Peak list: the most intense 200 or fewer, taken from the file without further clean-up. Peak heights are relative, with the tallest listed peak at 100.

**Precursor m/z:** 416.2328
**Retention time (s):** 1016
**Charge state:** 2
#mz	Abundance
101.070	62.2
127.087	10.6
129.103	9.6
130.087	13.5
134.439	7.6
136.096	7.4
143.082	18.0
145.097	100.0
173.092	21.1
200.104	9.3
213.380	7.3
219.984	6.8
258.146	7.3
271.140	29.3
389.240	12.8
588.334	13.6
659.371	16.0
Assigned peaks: y3 at 389.24, y5 at 588.33, y6 at 659.37, b2 at 173.09, y1-H2O at 129.10, y1-NH3 at 130.09, y2-H2O at 258.15, a2 at 145.10, int(AA) at 143.08, int(AQ) at 200.10, int(AAQ) at 271.14, immonium Q at 101.07
Leading candidate: TAAAQIEK
Match probability: 90%
Modifications: none | Monoisotopic mass: 830.4498 Da | Mass error: +1.5 ppm | Explained intensity: 89% | Protein: Isoleucine--tRNA ligase (ileS, A0AA87NP28) | Measured neutral mass: 830.451 Da

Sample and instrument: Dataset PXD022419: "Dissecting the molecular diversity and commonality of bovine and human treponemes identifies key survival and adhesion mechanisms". Sample conditions: material: cell pellet. Cleavage enzyme: trypsin. Instrument of acquisition: Q Exactive.